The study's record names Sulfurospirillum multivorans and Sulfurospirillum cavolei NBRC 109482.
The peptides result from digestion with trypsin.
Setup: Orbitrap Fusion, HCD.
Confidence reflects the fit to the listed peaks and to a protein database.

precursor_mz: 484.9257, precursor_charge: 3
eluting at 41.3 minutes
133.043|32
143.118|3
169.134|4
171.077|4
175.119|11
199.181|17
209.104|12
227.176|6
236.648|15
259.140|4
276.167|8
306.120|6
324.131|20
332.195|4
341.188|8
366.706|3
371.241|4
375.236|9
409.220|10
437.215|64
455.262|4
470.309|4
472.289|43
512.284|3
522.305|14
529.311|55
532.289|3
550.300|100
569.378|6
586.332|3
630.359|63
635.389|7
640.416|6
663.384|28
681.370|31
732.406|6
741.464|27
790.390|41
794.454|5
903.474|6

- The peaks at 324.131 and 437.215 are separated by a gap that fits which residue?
  The peaks are 113.084 apart, matching leucine or isoleucine (L/I) with residue mass 113.084.

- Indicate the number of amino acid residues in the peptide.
  Length: 13 residues.

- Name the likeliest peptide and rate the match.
  1) HADILLC[+57.0215]TGPVTR (secure, 99%)

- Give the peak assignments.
  b5 at 550.300; b4 at 437.215; y6 at 630.359; y5 at 529.311; y4 at 472.289; y7 at 790.390; imm(C(cam)) at 133.043; b6 at 663.384; b3 at 324.131; int IL-CO at 199.181; y4^2 at 236.648; a5 at 522.305; b2 at 209.104; y1 at 175.119; a4 at 409.220; y3 at 375.236; y2 at 276.167; a6 at 635.389; b3-H2O at 306.120; y8 at 903.474; int IL at 227.176; y2-NH3 at 259.140; y4-NH3 at 455.262; b6^2 at 332.195; y5-NH3 at 512.284; b5-H2O at 532.289

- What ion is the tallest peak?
  The peak at m/z 550.300 comes from b5, that is, the first 5 residues (HADIL), charge 1+.

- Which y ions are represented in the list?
  y1, y2, y3, y4, y5, y6, y7 and y8.

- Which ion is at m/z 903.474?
  m/z 903.474 is identified as y8, representing the last 8 residues (LCTGPVTR), charge 1+.